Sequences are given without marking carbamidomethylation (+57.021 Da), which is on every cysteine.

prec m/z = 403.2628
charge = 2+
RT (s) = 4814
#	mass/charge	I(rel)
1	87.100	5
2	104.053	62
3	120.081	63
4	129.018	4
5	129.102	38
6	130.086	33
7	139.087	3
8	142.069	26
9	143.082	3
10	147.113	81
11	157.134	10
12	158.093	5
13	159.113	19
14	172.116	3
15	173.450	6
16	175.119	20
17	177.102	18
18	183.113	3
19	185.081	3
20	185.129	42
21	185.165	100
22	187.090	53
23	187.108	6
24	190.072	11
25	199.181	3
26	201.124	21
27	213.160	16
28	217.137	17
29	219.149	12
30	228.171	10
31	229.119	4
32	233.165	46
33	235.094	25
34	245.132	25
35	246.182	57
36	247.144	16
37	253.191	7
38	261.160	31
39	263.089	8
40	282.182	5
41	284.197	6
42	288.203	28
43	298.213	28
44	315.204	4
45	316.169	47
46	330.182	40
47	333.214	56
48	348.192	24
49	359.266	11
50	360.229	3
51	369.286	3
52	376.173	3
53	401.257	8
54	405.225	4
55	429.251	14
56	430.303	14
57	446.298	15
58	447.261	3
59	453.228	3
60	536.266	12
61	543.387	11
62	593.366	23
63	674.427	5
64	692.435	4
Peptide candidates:
#1 LVFISVK - confident
Modifications: none
Chemical formula: C40H68N8O9
Calculated mass: 804.5109 Da
Mass error: +0.2 ppm
Matched intensity: 45%
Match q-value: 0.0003
Organism: Fusobacterium nucleatum
Interpreted peaks:
185.17 → a2
147.11 → y1
120.08 → imm F
246.18 → y2
333.21 → y3
330.18 → int FIS-H2O
129.10 → y1-H2O
130.09 → y1-NH3
348.19 → int FIS
593.37 → y5
213.16 → b2
446.30 → y4
228.17 → y2-H2O
674.43 → y6-H2O
315.20 → y3-H2O
692.44 → y6
360.23 → b3
447.26 → int VFIS

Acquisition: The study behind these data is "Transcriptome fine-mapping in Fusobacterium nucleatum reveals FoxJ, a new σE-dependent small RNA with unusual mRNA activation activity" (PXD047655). The sample originates from Fusobacterium nucleatum subsp. nucleatum ATCC 23726. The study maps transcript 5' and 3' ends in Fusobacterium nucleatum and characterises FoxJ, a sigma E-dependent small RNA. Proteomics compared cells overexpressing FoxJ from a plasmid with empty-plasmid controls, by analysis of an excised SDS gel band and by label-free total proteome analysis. The digestion used trypsin. Run on Orbitrap Fusion, fragmented with HCD.